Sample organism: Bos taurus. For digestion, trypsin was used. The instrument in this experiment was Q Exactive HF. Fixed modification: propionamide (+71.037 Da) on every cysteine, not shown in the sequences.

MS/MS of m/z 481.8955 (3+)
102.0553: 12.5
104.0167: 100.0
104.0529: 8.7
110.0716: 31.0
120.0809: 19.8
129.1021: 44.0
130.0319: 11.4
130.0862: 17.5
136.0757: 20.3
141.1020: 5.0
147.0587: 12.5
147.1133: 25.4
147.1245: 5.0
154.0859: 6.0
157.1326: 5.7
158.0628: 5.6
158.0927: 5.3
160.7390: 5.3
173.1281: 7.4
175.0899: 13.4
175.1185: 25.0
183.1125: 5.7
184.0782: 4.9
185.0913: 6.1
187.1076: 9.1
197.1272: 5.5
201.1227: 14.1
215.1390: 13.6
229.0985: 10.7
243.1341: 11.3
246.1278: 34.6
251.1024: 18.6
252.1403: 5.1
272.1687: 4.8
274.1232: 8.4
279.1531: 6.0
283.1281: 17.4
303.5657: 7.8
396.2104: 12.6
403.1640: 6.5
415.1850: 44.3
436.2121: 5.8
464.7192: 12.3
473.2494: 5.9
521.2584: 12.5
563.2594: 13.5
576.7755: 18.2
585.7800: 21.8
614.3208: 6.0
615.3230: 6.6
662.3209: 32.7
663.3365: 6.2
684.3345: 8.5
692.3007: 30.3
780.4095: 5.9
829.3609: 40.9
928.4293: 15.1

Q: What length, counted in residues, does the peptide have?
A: Number of residues: 11.

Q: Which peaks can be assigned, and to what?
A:
175.1185 → y(1)
563.2594 → y(4)
692.3007 → y(5)
829.3609 → y(6)
415.1850 → y(6)++
928.4293 → y(7)
464.7192 → y(7)++
521.2584 → y(8)++
585.7800 → y(9)++
274.1232 → b(2)
403.1640 → b(3)
615.3230 → b(5)
158.0927 → y(1)-NH3
576.7755 → y(9)-H2O++
147.0587 → a(1)
246.1278 → a(2)
102.0553 → imm. E
104.0529 → imm. M
110.0716 → imm. H

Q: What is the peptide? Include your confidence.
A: CVELVHEEMQR (99%)